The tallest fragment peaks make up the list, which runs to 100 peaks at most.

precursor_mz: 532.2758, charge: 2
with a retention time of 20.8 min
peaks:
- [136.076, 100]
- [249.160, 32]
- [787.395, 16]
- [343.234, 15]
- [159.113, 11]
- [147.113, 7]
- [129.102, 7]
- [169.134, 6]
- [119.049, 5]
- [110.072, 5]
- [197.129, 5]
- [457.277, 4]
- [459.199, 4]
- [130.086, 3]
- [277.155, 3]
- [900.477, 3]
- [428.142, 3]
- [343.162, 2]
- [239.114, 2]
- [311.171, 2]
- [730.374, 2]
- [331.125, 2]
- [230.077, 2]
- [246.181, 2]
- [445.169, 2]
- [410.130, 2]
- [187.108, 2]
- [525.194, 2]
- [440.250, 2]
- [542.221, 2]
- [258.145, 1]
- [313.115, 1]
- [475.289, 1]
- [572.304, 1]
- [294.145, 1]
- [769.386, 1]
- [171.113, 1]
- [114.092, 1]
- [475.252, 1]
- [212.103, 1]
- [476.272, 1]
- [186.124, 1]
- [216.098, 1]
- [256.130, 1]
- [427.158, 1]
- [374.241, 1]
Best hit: YLGGTDNPVK (0.99)
Chemical formula: C47H74N12O16 | Calculated monoisotopic mass: 1062.5346 Da | Error: +2.3 ppm | Matched intensity: 81% | Source protein: Carboxylic ester hydrolase (LOC100050685, A0A9L0SFT5) | Precursor neutral mass: 1062.537 Da
Fragment ions: 136.076 = Imm-Y; 249.160 = a2; 787.395 = y8; 343.234 = y3; 147.113 = y1; 129.102 = y1-H2O; 169.134 = int(PV-CO); 197.129 = int(PV); 457.277 = y4; 130.086 = y1-NH3; 277.155 = b2; 900.477 = y9; 311.171 = int(NPV); 730.374 = y7; 331.125 = int(TDN); 230.077 = int(DN); 246.181 = y2; 440.250 = y4-NH3; 313.115 = int(TDN-H2O); 572.304 = y5; 769.386 = y8-H2O; 171.113 = int(LG); 212.103 = int(NP); 216.098 = int(GGT)

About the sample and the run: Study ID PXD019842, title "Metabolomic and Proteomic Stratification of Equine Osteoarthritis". Biological source: Equus caballus. The sample: material: synovial fluid; extract: ProteoMiner depleted. Proteins were proteolysed with trypsin. Spectrometer: Q Exactive.